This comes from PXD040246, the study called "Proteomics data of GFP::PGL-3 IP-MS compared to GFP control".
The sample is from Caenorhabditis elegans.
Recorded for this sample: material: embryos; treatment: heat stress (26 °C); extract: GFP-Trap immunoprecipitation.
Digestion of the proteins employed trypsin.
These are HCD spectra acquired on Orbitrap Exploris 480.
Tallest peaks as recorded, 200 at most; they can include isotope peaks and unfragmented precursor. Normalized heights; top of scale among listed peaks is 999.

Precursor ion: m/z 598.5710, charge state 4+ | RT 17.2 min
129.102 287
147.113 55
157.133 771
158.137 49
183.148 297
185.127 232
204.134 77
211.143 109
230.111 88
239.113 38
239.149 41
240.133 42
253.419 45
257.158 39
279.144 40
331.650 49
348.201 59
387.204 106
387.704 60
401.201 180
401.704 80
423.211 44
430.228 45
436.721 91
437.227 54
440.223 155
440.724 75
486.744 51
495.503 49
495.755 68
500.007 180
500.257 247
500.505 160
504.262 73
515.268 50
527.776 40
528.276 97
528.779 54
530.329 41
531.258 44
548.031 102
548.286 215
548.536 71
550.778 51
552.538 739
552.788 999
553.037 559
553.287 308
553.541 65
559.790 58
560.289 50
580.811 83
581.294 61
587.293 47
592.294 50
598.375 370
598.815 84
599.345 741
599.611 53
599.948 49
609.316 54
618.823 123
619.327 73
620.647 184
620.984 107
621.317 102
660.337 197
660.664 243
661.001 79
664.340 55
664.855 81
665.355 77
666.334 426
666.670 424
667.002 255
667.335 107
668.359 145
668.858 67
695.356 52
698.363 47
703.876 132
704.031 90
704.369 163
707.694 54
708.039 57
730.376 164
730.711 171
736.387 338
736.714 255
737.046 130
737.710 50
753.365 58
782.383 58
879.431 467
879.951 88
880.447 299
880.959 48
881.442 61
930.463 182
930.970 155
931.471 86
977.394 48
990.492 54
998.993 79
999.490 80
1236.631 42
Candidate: ALPIHTSAGHAVTQKPSSTTTTGK
Reliability: near certain, 99%
Also possible: n/a
Mods: none
Calculated monoisotopic mass: 2390.2554 Da
Share of listed intensity explained: 64%
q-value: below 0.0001
From protein: Stress-induced protein 1 (sip-1, Q20363)
Fragment ions: 147.113 [y1], 204.134 [y2], 695.356 [y7], 782.383 [y8], 879.431 [y9], 440.223 [y9(2+)], 504.262 [y10(2+)], 1236.631 [y12], 618.823 [y12(2+)], 668.359 [y13(2+)], 703.876 [y14(2+)], 515.268 [y15(3+)], 879.951 [y18(2+)], 930.463 [y19(2+)], 620.647 [y19(3+)], 998.993 [y20(2+)], 666.334 [y20(3+)], 704.031 [y21(3+)], 528.276 [y21(4+)], 736.387 [y22(3+)], 552.538 [y22(4+)], 580.811 [y23(4+)], 185.127 [b2], 129.102 [y1-18], 990.492 [y10-17], 495.755 [y10-17(2+)], 559.790 [y11-17(2+)], 157.133 [a2], 183.148 [LP-28 internal], 211.143 [LP internal], 230.111 [TQ internal], 239.113 [HT internal], 257.158 [QK internal], 348.201 [PIH internal], 158.137 [a2 iso1], 440.724 [y9(2+) iso1], 552.788 [y22(4+) iso1], 553.037 [y22(4+) iso2], 553.287 [y22(4+) iso3], 560.289 [y11-17(2+) iso1], 619.327 [y12(2+) iso1], 620.984 [y19(3+) iso1], 621.317 [y19(3+) iso2], 666.670 [y20(3+) iso1], 667.002 [y20(3+) iso2], 667.335 [y20(3+) iso3], 668.858 [y13(2+) iso1], 704.369 [y21(3+) iso1], 736.714 [y22(3+) iso1], 737.046 [y22(3+) iso2], 930.970 [y19(2+) iso1], 931.471 [y19(2+) iso2], 999.490 [y20(2+) iso1]